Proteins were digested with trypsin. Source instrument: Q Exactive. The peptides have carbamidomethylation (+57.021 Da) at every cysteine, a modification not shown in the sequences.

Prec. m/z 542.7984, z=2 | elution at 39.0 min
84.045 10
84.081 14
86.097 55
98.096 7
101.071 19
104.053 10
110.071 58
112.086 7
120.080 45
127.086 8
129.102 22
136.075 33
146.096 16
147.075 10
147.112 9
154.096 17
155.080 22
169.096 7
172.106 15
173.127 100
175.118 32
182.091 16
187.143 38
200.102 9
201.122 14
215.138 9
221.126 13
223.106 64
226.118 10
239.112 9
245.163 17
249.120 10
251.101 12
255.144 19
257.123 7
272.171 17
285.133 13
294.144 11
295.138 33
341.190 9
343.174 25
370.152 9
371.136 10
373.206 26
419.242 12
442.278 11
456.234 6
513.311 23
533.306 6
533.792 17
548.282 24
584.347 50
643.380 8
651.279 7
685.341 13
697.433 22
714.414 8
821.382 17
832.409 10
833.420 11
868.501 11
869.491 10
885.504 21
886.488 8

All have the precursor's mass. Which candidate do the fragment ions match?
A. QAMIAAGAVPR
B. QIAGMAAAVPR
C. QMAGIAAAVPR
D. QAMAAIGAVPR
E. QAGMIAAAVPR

Choice E (QAGMIAAAVPR).

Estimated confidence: 99%
Ions assigned: 175.118 -> y1; 272.171 -> y2; 442.278 -> y4; 513.311 -> y5; 584.347 -> y6; 697.433 -> y7; 885.504 -> y9; 200.102 -> b2; 257.123 -> b3; 255.144 -> y2-NH3; 182.091 -> b2-H2O; 239.112 -> b3-H2O; 370.152 -> b4-H2O; 371.136 -> b4-NH3; 101.071 -> a1; 172.106 -> a2; 533.792 -> p-H2O^2+; 84.045 -> Q-NH3 immonium; 86.097 -> L/I immonium; 104.053 -> M immonium; 112.086 -> R-NH3 immonium
Likely interfering peptide: SYFHEIMR, 2+, precursor 541.76. Ions: 251.101 -> b2; 419.242 -> y3; 548.282 -> y4; 685.341 -> y5; 832.409 -> y6